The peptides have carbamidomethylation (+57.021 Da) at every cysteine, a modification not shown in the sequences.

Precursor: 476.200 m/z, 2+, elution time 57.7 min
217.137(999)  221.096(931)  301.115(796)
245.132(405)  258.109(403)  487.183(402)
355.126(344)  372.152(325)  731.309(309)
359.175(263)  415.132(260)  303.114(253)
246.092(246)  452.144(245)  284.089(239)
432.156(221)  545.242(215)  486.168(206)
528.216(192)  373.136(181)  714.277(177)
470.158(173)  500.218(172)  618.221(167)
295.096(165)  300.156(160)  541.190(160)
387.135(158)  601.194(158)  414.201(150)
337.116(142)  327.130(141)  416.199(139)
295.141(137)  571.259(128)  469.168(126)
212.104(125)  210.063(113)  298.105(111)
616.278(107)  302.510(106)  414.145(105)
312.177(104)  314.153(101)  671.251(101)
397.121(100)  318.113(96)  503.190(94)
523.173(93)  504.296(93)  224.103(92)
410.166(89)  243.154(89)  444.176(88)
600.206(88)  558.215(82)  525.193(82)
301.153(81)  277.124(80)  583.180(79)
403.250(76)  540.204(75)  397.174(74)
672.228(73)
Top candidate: IMNGEADAM - 98%
Modified residues: none; Share of listed intensity explained: 48%; Backbone bonds with an ion: 6 of 8; Species: Homo sapiens; Precursor neutral mass: 950.385 Da; Order not shown by the fragments: I1-M2, A8-M9
Annotated peaks:
217.137(999)[a_2]  221.096(931)[y_2]  301.115(796)[int NGE]
245.132(405)[b_2]  258.109(403)[int GEA]  487.183(402)[?]
355.126(344)[?]  372.152(325)[int NGEA]  731.309(309)[b_7]
359.175(263)[b_3]  415.132(260)[?]  303.114(253)[int MNG]
246.092(246)[?]  452.144(245)[?]  284.089(239)[?]
432.156(221)[int MNGE]  545.242(215)[b_5]  486.168(206)[?]
528.216(192)[b_5-NH3]  373.136(181)[int GEAD]  714.277(177)[b_7-NH3]
470.158(173)[?]  500.218(172)[?]  618.221(167)[?]
295.096(165)[?]  300.156(160)[?]  541.190(160)[?]
387.135(158)[?]  601.194(158)[?]  414.201(150)[?]
337.116(142)[?]  327.130(141)[?]  416.199(139)[b_4]
295.141(137)[?]  571.259(128)[?]  469.168(126)[?]
212.104(125)[?]  210.063(113)[?]  298.105(111)[?]
616.278(107)[b_6]  302.510(106)[?]  414.145(105)[?]
312.177(104)[?]  314.153(101)[?]  671.251(101)[?]
397.121(100)[?]  318.113(96)[y_3-H2O]  503.190(94)[?]
523.173(93)[?]  504.296(93)[?]  224.103(92)[?]
410.166(89)[?]  243.154(89)[?]  444.176(88)[?]
600.206(88)[?]  558.215(82)[?]  525.193(82)[?]
301.153(81)[?]  277.124(80)[?]  583.180(79)[?]
403.250(76)[?]  540.204(75)[?]  397.174(74)[?]
672.228(73)[?]

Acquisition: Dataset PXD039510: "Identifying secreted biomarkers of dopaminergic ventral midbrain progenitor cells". Taxonomy: Homo sapiens. Sample details: method: label-free LC-MS/MS, Q Exactive HF-X. The protease here was trypsin. These are HCD spectra.